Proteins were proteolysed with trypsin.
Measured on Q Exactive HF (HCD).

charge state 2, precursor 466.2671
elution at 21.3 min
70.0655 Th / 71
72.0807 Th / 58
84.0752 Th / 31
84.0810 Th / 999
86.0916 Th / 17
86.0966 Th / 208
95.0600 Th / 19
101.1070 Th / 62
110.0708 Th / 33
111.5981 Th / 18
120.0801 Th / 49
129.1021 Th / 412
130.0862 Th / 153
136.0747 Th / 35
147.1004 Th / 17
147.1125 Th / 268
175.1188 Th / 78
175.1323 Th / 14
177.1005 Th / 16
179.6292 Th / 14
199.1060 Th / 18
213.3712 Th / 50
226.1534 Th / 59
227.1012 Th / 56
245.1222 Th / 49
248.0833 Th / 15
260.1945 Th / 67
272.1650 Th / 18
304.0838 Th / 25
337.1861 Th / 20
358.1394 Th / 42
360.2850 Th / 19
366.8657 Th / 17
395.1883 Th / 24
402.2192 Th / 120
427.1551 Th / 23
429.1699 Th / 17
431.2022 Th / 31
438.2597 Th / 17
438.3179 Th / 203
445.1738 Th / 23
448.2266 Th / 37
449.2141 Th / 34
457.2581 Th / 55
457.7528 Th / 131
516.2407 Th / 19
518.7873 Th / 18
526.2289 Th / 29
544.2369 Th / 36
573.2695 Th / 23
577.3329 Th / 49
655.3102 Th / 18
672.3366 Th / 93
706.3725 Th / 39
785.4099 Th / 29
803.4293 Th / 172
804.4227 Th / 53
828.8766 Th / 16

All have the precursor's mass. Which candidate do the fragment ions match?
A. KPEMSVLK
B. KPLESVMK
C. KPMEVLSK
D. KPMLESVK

Option A.

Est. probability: 99%
Assignments: 84.08 immonium K-17 | 129.10 y1-18 | 147.11 y1 | 86.10 immonium L/I | 803.43 y7 | 130.09 y1-17 | 457.75 p-17^2 | 402.22 y7^2 | 672.34 b6 | 70.07 immonium P | 260.19 y2 | 101.11 a1 | 226.15 b2 | 72.08 immonium V | 457.26 p-18^2 | 577.33 y5 | 358.14 internal-PEM | 706.37 y6 | 544.24 internal-PEMSV | 785.41 b7 | 445.17 internal-PEMS | 573.27 b5 | 337.19 b3-18 | 655.31 b6-17